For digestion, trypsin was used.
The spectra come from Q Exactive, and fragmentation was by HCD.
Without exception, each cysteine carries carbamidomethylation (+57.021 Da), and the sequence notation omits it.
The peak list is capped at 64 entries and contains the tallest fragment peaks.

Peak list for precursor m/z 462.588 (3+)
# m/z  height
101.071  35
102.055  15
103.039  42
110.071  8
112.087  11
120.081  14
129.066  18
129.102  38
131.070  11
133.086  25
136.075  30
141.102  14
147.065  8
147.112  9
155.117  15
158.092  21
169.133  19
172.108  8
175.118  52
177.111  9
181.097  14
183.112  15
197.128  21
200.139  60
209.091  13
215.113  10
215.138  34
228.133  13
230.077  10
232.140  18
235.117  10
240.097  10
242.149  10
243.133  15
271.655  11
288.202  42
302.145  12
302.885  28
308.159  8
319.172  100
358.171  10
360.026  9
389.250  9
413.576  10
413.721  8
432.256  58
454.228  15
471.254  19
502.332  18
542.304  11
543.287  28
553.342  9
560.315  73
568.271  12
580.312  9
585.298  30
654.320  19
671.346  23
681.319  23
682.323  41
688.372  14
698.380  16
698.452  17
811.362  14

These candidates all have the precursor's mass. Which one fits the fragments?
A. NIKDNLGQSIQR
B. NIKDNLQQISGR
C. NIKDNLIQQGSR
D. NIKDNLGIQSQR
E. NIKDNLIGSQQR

B. Matching the b and y ions to the spectrum gives 7 for A, 11 for B, 7 for C, 7 for D and 7 for E.

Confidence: 99%
Labelled peaks: y3 319.172; y5 560.315; a2 200.139; y4 432.256; y1 175.118; immonium Q 101.071; b5 585.298; y5-17 543.287; y6-17 671.346; y1-17 158.092; b4 471.254; y2 232.140; b6 698.380; b4-17 454.228; y6 688.372; b2 228.133; b5-17 568.271; y3-17 302.145; immonium R-17 112.087; y5-18 542.304; y5-18^2 271.655; int DN 230.077; y2-17 215.113; int LQ 242.149; int KDN 358.171; b7^2 413.721